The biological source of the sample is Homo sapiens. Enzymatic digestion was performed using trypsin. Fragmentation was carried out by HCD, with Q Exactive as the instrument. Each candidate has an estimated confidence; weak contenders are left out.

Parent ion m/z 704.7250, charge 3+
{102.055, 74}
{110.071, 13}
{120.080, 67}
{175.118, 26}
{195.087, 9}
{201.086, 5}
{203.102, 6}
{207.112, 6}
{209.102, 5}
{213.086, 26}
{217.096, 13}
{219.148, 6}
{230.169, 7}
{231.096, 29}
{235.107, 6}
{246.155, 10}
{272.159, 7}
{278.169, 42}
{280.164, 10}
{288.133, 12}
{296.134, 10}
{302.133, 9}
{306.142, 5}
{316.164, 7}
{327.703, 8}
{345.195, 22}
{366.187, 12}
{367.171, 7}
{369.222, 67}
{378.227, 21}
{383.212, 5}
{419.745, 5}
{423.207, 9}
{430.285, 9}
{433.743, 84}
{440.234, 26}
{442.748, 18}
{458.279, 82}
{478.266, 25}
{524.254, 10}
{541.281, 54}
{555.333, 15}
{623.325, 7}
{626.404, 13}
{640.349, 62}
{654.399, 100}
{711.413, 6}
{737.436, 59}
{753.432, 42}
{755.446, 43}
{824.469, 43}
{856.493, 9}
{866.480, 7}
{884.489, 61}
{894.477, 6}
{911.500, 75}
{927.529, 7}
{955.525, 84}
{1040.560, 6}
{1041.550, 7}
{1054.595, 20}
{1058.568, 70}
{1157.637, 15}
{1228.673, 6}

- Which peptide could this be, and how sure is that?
  (tmt)-DLPVTEAVFSALVTGHAR
Est. probability: 99%

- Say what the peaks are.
  102.055  immonium E
110.071  immonium H
120.080  immonium F
175.118  y1
195.087  internal-GH
201.086  internal-EA
203.102  internal-TE-CO
207.112  internal-FS-CO
209.102  internal-HA
213.086  internal-TE-H2O
217.096  internal-FS-H2O
230.169  cleaved tag
231.096  internal-TE
235.107  internal-FS
246.155  y2
272.159  internal-SAL
288.133  internal-FSA-H2O
296.134  internal-TGH
302.133  internal-TEA
306.142  internal-FSA
345.195  b1
366.187  y3-NH3
367.171  internal-TGHA
383.212  y3
423.207  y4-NH3
430.285  a2
440.234  y4
458.279  b2
524.254  y5-NH3
541.281  y5
555.333  b3
623.325  y6-NH3
626.404  a4
640.349  y6
654.399  b4
737.436  b5-H2O
753.432  y7
755.446  b5
824.469  y8
856.493  a6
866.480  b6-H2O
884.489  b6
894.477  y9-NH3
911.500  y9
927.529  a7
955.525  b7
1040.560  y10-H2O
1041.550  y10-NH3
1054.595  b8
1058.568  y10
1157.637  y11
1228.673  y12

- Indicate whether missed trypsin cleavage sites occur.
  Missed cleavages: none.